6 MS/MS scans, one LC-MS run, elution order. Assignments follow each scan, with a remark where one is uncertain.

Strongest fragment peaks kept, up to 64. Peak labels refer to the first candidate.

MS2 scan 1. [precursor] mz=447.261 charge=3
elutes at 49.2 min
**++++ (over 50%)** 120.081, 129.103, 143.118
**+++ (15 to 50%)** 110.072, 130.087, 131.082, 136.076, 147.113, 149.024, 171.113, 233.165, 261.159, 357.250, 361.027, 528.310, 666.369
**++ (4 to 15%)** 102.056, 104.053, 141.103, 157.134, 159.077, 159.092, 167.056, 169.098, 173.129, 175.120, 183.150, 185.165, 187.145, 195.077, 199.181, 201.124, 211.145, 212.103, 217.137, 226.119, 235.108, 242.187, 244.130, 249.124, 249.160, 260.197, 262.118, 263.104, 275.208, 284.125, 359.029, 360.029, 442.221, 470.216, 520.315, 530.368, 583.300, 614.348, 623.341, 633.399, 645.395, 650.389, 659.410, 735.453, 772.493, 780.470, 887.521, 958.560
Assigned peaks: a2 (143.118); y1-H2O (129.103); y1 (147.113); b2 (171.113); y10++ (528.310); y1-NH3 (130.087); int PAD (284.125); y8 (887.521); y6 (659.410); y9 (958.560); y5 (530.368); y2 (275.208); immonium E (102.056); y7 (772.493)
Proposed peptides:
- AVNPADIEAALKK [confident]
PTMs: none; Elemental formula: C59H102N16O19; Calculated mass: 1338.7507 Da; Backbone bonds with an ion: 9 of 12

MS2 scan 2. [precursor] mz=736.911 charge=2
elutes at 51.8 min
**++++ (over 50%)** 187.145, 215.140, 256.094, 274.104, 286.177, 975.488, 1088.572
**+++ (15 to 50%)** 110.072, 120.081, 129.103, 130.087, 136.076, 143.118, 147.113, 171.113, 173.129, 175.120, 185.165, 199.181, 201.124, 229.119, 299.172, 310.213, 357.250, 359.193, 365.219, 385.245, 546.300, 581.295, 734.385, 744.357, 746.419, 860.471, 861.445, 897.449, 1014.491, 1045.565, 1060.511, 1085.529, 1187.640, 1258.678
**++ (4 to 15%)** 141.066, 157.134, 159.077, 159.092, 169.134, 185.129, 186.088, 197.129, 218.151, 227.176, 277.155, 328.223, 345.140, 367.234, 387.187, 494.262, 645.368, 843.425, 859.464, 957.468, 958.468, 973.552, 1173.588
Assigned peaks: b3 (286.177); b2 (215.140); y10 (1088.572); y9 (975.488); a2 (187.145); int TV (201.124); y7 (746.419); y1 (175.120); y5 (546.300); y12 (1258.678); b4 (385.245); y11 (1187.640); y8 (861.445); int AV (171.113); int AV-CO (143.118); a4 (357.250); int TV-CO (173.129); int LA (185.129); b2-H2O (197.129); y9-NH3 (958.468); y6 (645.368); int LA-CO (157.134); y9-H2O (957.468); b4-H2O (367.234)
Proposed peptides:
- TLAVINDTVGSINR [confident]
PTMs: none; Elemental formula: C62H109N19O22; Calculated mass: 1471.7995 Da; Backbone bonds with an ion: 9 of 13

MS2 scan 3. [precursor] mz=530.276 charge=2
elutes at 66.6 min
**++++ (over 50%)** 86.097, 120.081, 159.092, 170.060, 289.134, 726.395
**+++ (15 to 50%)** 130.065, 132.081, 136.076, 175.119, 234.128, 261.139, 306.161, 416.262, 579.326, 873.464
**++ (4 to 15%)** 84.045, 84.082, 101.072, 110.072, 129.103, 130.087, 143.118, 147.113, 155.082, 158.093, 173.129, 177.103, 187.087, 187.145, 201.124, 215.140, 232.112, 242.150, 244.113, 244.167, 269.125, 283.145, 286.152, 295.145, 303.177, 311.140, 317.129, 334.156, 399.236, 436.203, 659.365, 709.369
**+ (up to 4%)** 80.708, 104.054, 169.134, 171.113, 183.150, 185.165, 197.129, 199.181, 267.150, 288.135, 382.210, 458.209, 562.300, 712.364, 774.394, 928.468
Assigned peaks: y5 (726.395); immonium W (159.092); immonium L/I (86.097); immonium F (120.081); y6 (873.464); a2 (306.161); y1 (175.119); y4 (579.326); immonium Y (136.076); y3 (416.262); y2-NH3 (286.152); b2 (334.156); int FY (311.140); y2 (303.177); y3-NH3 (399.236); int FY-CO (283.145); immonium Q (101.072); int IQ (242.150); immonium Q-NH3 (84.045); y5-NH3 (709.369); int FF (295.145); y1-NH3 (158.093); y4-NH3 (562.300); int FFY (458.209); int FF-CO (267.150)
Proposed peptides:
- WFFYIQR [confident]
PTMs: none; Elemental formula: C55H70N12O10; Calculated mass: 1058.5338 Da; Backbone bonds with an ion: 6 of 6

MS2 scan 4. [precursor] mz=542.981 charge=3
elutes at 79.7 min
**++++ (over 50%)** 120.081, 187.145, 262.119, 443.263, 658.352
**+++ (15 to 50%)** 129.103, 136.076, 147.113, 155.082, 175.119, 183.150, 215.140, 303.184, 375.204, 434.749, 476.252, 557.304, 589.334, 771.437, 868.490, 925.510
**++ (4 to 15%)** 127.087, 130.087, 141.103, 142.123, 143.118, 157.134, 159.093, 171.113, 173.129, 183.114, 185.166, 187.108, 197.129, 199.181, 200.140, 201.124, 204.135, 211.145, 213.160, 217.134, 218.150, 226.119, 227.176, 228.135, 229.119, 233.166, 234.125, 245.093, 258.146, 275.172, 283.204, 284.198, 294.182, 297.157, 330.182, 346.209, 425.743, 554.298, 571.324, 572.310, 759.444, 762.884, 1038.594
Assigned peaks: a2 (187.145); immonium F (120.081); y5 (443.263); int FN (262.119); y7 (658.352); y10 (925.510); b2 (215.140); int PL-CO (183.150); y1-H2O (129.103); int LFN (375.204); y8 (771.437); b4 (476.252); y1 (147.113); y6 (557.304); b5 (589.334); int GP (155.082); y9 (868.490); y9++ (434.749); y3 (275.172); int IL-CO (199.181); int GP-CO (127.087); y2-H2O (200.140); y2-NH3 (201.124); y1-NH3 (130.087); int PAGA (297.157); int PL (211.145); int PAG (226.119); int LG-CO (143.118); int NI (228.135); y9-H2O++ (425.743); b2-H2O (197.129); int FN-CO (234.125); b5-NH3 (572.310); int IL (227.176); y3-NH3 (258.146); b7 (759.444); y11 (1038.594); b5-H2O (571.324); int LG (171.113); y4 (346.209); int ILG (284.198); y2 (218.150)
Proposed peptides:
- TLFNILGPLTNPAGAK [confident]
PTMs: none; Elemental formula: C75H123N19O21; Calculated mass: 1625.9141 Da; Backbone bonds with an ion: 13 of 15

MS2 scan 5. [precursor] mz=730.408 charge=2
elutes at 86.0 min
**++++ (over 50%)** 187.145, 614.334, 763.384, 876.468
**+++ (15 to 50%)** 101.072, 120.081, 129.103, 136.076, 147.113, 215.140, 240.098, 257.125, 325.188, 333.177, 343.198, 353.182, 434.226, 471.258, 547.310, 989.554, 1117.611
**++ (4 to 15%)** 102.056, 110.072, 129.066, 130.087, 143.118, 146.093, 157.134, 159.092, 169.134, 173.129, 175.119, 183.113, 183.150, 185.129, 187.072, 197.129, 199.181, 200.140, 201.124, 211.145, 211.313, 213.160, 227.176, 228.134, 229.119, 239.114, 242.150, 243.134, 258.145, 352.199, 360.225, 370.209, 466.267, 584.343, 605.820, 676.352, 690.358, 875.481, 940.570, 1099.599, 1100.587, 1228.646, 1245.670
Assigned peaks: a2 (187.145); y8 (876.468); y7 (763.384); y11-H2O++ (614.334); y9 (989.554); immonium Q (101.072); int QQ (257.125); b2 (215.140); y4 (434.226); y10 (1117.611); y1-H2O (129.103); y3 (333.177); b3 (343.198); y5 (547.310); b4 (471.258); b3-H2O (325.188); y1 (147.113); y11 (1245.670); y11-NH3 (1228.646); y6 (676.352); int IQ (242.150); y10-NH3 (1100.587); b2-H2O (197.129); int IQQ (370.209); int IS (201.124); b5 (584.343); int II (227.176); int II-CO (199.181); immonium E (102.056); y1-NH3 (130.087); int IS-H2O (183.113); y2-H2O (258.145); int IS-CO (173.129); y10-H2O (1099.599); int EI (243.134); int GE (187.072)
Proposed peptides:
- TIQQIISEITGEK [confident]
PTMs: none; Elemental formula: C63H110N16O23; Calculated mass: 1458.7930 Da; Backbone bonds with an ion: 10 of 12

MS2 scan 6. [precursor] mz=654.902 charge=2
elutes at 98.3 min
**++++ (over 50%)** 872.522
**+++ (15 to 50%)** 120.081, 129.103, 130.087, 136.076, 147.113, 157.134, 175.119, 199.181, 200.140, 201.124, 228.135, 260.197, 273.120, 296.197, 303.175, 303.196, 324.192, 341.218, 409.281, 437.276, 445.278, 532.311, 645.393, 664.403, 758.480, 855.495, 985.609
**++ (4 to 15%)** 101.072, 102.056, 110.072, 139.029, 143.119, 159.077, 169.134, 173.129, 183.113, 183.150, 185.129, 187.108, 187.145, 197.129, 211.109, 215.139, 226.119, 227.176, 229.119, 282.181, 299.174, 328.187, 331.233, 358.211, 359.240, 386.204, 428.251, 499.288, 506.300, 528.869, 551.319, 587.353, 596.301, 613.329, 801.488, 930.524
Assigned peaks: y8 (872.522); b3 (324.192); int IN (228.135); y6 (645.393); y1-H2O (129.103); y5 (532.311); y7 (758.480); y1 (147.113); int LIN (341.218); int LI-CO (199.181); a4 (409.281); b4 (437.276); int LS (201.124); b6 (664.403); y1-NH3 (130.087); y8-NH3 (855.495); int IN-CO (200.140); int SNA (273.120); int AI-CO (157.134); a3 (296.197); y2 (260.197); y9 (985.609); y4 (445.278); int LSNA (386.204); a2 (183.113); y3 (331.233); b5 (551.319); y4-NH3 (428.251); b2 (211.109); immonium Q (101.072); int AI (185.129); int LI (227.176); int LS-CO (173.129); int NAI (299.174)
Proposed peptides:
- (-17.03)-QVLINLLSNAIK [possible]
- (-17.03)-QVLLNLLSNAIK [possible]
Mass alone cannot separate the I and L versions.

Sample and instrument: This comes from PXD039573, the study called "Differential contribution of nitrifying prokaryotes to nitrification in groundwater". Conditions of this sample: material: groundwater filter biomass (0.2 µm); setting: karstic carbonate rock aquifer groundwater; extract: phenol-chloroform protein extract, in-gel tryptic digest. Enzyme used for proteolysis: trypsin. Note that the data were acquired on Q Exactive HF with HCD fragmentation.